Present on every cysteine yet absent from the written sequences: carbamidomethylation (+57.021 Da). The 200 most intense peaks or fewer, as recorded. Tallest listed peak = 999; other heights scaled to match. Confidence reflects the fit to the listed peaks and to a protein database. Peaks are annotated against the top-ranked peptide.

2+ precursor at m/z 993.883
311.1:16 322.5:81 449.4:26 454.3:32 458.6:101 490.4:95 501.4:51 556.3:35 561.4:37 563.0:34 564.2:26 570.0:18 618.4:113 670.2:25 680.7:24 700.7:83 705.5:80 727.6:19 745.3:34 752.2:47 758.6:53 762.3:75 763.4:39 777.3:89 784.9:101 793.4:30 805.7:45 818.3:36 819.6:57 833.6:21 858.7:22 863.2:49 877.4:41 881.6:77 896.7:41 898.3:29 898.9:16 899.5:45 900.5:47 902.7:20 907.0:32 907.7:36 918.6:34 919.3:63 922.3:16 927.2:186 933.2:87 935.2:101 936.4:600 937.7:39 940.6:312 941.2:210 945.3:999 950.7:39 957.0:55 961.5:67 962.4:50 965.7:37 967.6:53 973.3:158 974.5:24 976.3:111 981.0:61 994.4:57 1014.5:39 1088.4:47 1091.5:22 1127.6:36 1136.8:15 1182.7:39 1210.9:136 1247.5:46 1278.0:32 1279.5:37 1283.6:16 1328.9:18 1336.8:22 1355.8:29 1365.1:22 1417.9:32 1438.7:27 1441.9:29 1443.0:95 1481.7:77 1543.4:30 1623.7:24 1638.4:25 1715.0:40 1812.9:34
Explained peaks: 490.4 y5+; 561.4 y6+; 618.4 y7+; 705.5 y8+; 819.6 y10+; 1210.9 y15+; 793.4 y20++; 777.3 b8+; 1812.9 b22+; 458.6 y12-H2O++; 973.3 y13-NH3+; 1279.5 y16-H2O+; 1336.8 y17-H2O+; 899.5 b10-H3PO4+; 1127.6 b14-H3PO4+; 1328.9 b17-H3PO4+; 1623.7 b20-H2O+; 945.3 precursor-H3PO4++; 974.5 y13-NH3+ isotope
Best hit: S[Phospho]SFGSSGSGYGGGGGSGAGSGNR (outside chance) / SSFGS[Phospho]SGSGYGGGGGSGAGSGNR (outside chance) / SSFGSSGS[Phospho]GYGGGGGSGAGSGNR (outside chance) / SSFGSS[Phospho]GSGYGGGGGSGAGSGNR (outside chance)
Same sequence; the site is what is uncertain.
Precursor neutral mass: 1985.751 Da

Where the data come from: The specimen is from Arabidopsis thaliana. Seedlings grown in liquid culture 10 d with 14N or 15N nitrogen; mixed 1:1 (treated/control); soluble proteins methanol/chloroform precipitated, trypsin digested, SCX fractionated, TiO2 phosphopeptide enrichment, LC-MS/MS on LTQ Orbitrap. Conditions of this sample: strain: Columbia-0; genotype: wild type; time: 10 d growth, 5 min treatment; medium: modified Murashige and Skoog liquid medium with 1% sucrose; extract: soluble fraction, phosphopeptides enriched by TiO2; fraction: SCX fraction 5. Instrument = LTQ Orbitrap. Fragment masses are of low resolution, good to about 0.5 m/z.